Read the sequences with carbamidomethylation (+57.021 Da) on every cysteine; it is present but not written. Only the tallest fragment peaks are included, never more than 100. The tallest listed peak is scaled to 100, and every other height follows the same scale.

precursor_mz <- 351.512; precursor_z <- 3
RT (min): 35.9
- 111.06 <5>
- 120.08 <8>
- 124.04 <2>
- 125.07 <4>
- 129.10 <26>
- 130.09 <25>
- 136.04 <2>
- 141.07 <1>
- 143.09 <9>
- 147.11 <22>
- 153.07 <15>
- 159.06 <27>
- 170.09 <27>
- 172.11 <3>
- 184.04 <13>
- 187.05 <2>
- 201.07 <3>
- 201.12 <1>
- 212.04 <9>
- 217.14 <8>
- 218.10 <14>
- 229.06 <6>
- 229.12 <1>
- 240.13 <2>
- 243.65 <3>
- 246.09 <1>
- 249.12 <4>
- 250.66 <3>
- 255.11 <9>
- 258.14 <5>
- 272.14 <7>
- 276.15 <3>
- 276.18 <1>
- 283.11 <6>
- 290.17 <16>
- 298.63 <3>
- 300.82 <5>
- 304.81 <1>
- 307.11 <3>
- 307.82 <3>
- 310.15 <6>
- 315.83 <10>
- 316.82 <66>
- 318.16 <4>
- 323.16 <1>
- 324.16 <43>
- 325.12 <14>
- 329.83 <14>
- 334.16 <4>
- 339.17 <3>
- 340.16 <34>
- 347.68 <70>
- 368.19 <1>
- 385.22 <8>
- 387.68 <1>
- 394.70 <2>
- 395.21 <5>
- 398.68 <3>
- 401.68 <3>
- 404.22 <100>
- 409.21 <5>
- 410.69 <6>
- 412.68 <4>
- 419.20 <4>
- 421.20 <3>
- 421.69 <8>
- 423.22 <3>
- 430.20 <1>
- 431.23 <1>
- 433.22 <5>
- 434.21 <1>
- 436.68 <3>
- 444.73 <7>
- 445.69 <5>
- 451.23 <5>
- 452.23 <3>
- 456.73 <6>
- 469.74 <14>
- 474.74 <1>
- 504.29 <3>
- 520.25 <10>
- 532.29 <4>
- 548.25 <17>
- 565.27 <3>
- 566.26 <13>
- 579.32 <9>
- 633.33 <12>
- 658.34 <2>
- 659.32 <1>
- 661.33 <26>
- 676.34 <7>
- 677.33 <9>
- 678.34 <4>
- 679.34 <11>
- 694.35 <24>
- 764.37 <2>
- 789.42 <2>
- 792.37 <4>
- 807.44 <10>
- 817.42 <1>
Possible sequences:
  NMLDRFEK 99%
Mods: none
Monoisotopic mass: 1051.5121 Da
Intensity explained: 44%
Organism: Homo sapiens
Observed mass: 1051.514 Da
Interpreted peaks: 120.08 imm(F), 129.10 y1-H2O, 130.09 y1-NH3, 147.11 y1, 218.10 a2, 229.06 b2-NH3, 246.09 b2, 258.14 y2-H2O, 276.15 y2, 290.17 y4²⁺, 339.17 y5-NH3²⁺, 347.68 y5²⁺, 385.22 LDR internal, 395.21 y6-H2O²⁺, 404.22 y6²⁺, 419.20 DRF internal, 423.22 y3, 433.22 RFE internal, 469.74 y7²⁺, 532.29 LDRF internal, 548.25 DRFE internal, 579.32 y4, 676.34 y5-H2O, 677.33 y5-NH3, 694.35 y5, 789.42 y6-H2O, 807.44 y6

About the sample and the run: The analysed material came from Homo sapiens. Digestion was done with trypsin. Ion dissociation was performed by HCD.